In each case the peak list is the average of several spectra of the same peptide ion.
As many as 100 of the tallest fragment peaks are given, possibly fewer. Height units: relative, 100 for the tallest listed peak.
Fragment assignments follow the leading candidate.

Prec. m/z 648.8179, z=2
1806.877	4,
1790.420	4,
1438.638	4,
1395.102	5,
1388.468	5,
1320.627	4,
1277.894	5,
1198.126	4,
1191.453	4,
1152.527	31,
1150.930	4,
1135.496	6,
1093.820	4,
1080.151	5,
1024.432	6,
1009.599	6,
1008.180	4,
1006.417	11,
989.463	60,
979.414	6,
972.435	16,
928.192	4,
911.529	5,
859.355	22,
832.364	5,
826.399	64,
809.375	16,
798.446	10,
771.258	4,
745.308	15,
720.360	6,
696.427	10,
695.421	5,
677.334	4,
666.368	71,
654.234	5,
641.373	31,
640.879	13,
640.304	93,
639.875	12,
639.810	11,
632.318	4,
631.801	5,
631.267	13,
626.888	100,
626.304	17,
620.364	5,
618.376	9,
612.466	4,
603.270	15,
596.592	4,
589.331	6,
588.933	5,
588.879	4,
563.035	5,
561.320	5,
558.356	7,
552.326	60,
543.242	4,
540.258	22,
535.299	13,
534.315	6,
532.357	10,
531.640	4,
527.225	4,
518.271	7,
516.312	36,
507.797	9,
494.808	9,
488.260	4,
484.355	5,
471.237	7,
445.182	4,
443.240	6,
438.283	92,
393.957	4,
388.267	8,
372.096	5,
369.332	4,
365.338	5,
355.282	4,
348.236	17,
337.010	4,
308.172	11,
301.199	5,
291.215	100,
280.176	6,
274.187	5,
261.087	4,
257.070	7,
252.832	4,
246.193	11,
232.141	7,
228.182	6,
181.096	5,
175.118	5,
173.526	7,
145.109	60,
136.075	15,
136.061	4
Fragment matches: 291.215 y1; 438.283 y2; 552.326 y3; 666.368 y4; 826.399 y5; 989.463 y6; 308.172 b1; 471.237 b2; 631.267 b3; 745.308 b4; 859.355 b5; 1006.417 b6; 274.187 y1-NH3; 534.315 y3-H2O; 535.299 y3-NH3; 809.375 y5-NH3; 972.435 y6-NH3; 280.176 a1; 443.240 a2; 603.270 a3; 639.810 precursor-H2O^2; 640.304 precursor-NH3^2; 136.075 Y immonium; 145.109 cleaved tag
Sequence: (+144.10)-YYC(+57.02)NNFK(+144.10) (prob. 99%)
PTMs: an iTRAQ 4-plex tag on the N-terminus, carbamidomethylation on C3 and an iTRAQ 4-plex tag on K7
Chemical formula: C54[13C]6H85N13[15N]2O15S
Theoretical neutral mass: 1295.6212 Da
Explained intensity: 55%
Backbone bonds with an ion: 6 of 6

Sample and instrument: Source organism: Plasmodium falciparum. Fragmentation technique: HCD.